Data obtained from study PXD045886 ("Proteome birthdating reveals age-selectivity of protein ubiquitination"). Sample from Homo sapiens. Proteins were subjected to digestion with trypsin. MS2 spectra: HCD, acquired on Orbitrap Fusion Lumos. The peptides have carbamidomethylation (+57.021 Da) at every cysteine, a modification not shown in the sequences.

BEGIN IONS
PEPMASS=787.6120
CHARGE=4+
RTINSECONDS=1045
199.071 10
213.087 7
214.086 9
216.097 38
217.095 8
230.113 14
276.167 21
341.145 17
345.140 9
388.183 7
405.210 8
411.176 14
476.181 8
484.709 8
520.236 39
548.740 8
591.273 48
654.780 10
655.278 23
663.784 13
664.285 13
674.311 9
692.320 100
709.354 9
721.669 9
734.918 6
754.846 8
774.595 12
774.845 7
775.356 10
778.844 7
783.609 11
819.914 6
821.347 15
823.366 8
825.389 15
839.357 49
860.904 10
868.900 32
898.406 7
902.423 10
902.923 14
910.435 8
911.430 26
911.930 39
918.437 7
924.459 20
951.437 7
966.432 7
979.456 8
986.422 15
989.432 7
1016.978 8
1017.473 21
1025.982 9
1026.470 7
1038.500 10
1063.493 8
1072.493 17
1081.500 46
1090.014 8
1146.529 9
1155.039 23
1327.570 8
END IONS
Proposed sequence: MINHDSEKEDIDAESSFSLNM[Oxidation]NFSSKR
Confidence: very low, 30%
Other contenders: none of these [medium, 70%]
Explained peaks:
825.389: y14++
860.904: y15++
754.846: y26++++
966.432: y17-NH3++
1327.570: b23-NH3++